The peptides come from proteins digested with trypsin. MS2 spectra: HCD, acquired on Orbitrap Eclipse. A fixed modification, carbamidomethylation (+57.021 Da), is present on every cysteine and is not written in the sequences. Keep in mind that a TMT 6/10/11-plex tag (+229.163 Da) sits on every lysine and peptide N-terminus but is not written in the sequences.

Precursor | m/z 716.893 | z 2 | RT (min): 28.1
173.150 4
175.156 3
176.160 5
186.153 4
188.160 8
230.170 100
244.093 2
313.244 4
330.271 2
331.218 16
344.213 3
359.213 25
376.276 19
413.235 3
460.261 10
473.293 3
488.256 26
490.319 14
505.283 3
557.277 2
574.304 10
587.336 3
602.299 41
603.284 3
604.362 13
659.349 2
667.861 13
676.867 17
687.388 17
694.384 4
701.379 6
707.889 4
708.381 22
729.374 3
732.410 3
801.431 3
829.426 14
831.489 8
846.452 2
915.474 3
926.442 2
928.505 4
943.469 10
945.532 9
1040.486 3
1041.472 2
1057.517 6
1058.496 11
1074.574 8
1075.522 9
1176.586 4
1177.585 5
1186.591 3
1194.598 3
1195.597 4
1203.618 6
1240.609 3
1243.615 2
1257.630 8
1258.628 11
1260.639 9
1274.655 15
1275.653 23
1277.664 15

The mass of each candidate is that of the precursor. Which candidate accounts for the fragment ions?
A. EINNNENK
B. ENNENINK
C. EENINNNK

The peptide is EENINNNK (C). A count of matched b and y ions gives 6 for A, 6 for B and 12 for C.

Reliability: 99%
What each peak is:
- 230.170: intact tag
- 244.093: internal EN
- 331.218: a1+
- 359.213: b1+
- 376.276: y1+
- 460.261: a2+
- 473.293: y2-NH3+
- 488.256: b2+
- 490.319: y2+
- 574.304: a3+
- 587.336: y3-NH3+
- 602.299: b3+
- 604.362: y3+
- 701.379: y4-NH3+
- 707.889: p-H2O++
- 708.381: p-NH3++
- 801.431: a5+
- 829.426: b5+
- 831.489: y5+
- 915.474: a6+
- 926.442: b6-NH3+
- 928.505: y6-NH3+
- 943.469: b6+
- 945.532: y6+
- 1040.486: b7-NH3+
- 1057.517: b7+
- 1074.574: y7+